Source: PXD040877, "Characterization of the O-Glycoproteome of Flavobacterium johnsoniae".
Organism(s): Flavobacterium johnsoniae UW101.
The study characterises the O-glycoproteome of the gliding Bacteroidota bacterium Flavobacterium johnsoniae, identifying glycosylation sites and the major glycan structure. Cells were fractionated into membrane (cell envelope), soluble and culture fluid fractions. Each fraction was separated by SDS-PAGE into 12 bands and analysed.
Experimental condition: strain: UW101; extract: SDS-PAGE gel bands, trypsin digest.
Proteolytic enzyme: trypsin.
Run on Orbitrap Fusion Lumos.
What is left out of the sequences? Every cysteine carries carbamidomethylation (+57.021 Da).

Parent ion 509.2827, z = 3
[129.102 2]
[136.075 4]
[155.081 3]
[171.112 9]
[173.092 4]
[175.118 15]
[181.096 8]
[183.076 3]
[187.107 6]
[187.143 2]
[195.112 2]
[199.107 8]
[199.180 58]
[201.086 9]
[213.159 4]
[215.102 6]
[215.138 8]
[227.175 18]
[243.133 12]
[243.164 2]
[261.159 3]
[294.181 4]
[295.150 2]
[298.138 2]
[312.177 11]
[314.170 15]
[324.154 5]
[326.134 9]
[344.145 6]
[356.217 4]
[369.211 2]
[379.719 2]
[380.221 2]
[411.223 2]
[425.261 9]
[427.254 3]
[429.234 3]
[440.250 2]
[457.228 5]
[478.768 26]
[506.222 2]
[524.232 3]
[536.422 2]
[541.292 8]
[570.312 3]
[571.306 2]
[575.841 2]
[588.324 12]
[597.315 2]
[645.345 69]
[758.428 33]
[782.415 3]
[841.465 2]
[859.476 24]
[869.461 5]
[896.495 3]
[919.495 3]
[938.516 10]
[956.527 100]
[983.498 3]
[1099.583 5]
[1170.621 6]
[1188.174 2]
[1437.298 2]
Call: ILEAE[Methyl]PTIGYIHR (highly likely)
Formula: C70H112N18O20 | Theoretical neutral mass: 1524.8300 Da | Explained intensity: 88% | Backbone bonds with an ion: 11 of 12 | Protein match: NADH-quinone oxidoreductase subunit D (nuoD, A5FKI7) | Measured neutral mass: 1524.826 Da | Residues the ladder does not order: none
Fragment matches: 136.075 [imm. Y], 171.112 [internal-IG], 173.092 [internal-EA-CO], 175.118 [y1], 181.096 [internal-PT-H2O], 183.076 [internal-EA-H2O], 187.107 [internal-AE[Methyl]-CO], 187.143 [internal-TI-CO], 199.107 [internal-PT], 199.180 [a2], 201.086 [internal-EA], 215.102 [internal-AE[Methyl]], 215.138 [internal-TI], 227.175 [b2], 243.133 [internal-LE], 295.150 [y2-NH3], 312.177 [y2], 314.170 [internal-LEA], 326.134 [internal-EAE[Methyl]-H2O], 344.145 [internal-EAE[Methyl]], 356.217 [b3], 369.211 [internal-PTIG], 379.719 [y6²⁺], 425.261 [y3], 427.254 [b4], 457.228 [internal-LEAE[Methyl]], 478.768 [y8²⁺], 541.292 [y9-H2O²⁺], 570.312 [b5], 588.324 [y4], 645.345 [y5], 758.428 [y6], 841.465 [y7-H2O], 859.476 [y7], 938.516 [b9], 956.527 [y8], 1099.583 [y9], 1170.621 [y10]